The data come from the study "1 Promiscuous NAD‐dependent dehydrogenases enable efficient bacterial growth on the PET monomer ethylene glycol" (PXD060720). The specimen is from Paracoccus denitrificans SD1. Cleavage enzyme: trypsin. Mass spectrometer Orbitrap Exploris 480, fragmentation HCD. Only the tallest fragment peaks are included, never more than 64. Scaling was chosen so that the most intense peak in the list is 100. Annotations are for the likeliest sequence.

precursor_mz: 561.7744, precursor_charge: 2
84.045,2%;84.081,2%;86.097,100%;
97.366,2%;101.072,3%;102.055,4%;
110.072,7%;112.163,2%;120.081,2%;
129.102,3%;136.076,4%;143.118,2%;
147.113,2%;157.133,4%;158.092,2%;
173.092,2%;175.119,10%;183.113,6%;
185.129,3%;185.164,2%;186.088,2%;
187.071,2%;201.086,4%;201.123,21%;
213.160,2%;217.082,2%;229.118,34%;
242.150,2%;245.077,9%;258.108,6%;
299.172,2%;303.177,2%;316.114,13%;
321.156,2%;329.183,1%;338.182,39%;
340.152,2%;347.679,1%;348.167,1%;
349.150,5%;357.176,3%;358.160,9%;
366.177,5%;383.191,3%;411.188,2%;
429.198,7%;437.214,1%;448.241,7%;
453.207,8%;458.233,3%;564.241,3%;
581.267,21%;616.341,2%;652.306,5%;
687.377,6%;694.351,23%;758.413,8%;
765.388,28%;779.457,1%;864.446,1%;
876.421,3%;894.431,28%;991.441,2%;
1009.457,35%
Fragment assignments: [(175.119, "y1 +R"), (338.182, "y2 +Y"), (453.207, "y3 +D"), (581.267, "y4 +Q"), (694.351, "y5 +L"), (347.679, "y5++"), (765.388, "y6 +A"), (894.431, "y7 +E"), (1009.457, "y8 +D"), (229.118, "b2 +ID"), (358.160, "b3 +E"), (429.198, "b4 +A"), (158.092, "y1-NH3"), (321.156, "y2-NH3"), (564.241, "y4-NH3"), (876.421, "y7-H2O"), (991.441, "y8-H2O"), (340.152, "b3-H2O"), (411.188, "b4-H2O"), (201.123, "a2"), (157.133, "AL-CO internal"), (173.092, "EA-CO internal"), (185.129, "AL internal"), (201.086, "EA internal"), (217.082, "DE-CO internal"), (242.150, "LQ internal"), (245.077, "DE internal"), (316.114, "DEA internal"), (357.176, "LQD internal"), (84.045, "imm E-H2O"), (86.097, "imm L/I"), (101.072, "imm Q"), (102.055, "imm E"), (136.076, "imm Y")]
Rank 1: IDEALQDYR (99%)
Chemical formula: C48H75N13O18 | Calculated mass: 1121.5353 Da | Matched intensity: 82% | Bonds covered: 8 of 8 | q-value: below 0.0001 | Organism: Paracoccus denitrificans | Measured neutral mass: 1121.534 Da